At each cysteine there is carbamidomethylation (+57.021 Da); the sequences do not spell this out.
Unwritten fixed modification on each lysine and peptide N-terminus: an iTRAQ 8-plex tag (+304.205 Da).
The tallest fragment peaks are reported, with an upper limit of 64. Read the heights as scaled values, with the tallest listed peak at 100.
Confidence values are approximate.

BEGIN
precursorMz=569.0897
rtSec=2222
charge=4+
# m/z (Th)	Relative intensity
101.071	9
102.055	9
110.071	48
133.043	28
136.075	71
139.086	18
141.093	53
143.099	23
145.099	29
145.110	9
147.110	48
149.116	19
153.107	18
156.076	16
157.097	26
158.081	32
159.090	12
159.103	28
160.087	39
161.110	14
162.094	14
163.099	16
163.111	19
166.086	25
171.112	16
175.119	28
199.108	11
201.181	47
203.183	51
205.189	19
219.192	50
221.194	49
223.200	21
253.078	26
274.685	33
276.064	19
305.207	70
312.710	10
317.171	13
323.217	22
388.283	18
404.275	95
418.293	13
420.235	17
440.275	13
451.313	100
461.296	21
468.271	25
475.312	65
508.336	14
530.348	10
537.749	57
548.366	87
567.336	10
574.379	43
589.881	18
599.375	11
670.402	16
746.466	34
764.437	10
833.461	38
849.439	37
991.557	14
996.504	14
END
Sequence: VAVCDFVKPTPK
Confidence: 99%
Error: -3.7 ppm; Share of listed intensity explained: 35%; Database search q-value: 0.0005; Order taken from the database: C4-D5, P9-T10
Annotation:
133.043  immonium C(cam)
274.685  y2^2
305.207  whole tag
404.275  b1
451.313  y1
468.271  y11^4
475.312  b2
548.366  y2
574.379  b3
589.881  y5^2
746.466  y4
764.437  b8^2
849.439  b5
996.504  b6

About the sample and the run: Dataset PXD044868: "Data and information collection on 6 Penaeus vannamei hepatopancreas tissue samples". The sample derives from Penaeus vannamei. Sample conditions: material: hepatopancreas; treatment: white spot syndrome virus infection; time: 12 h post infection. Digested with trypsin. Run on Q Exactive HF.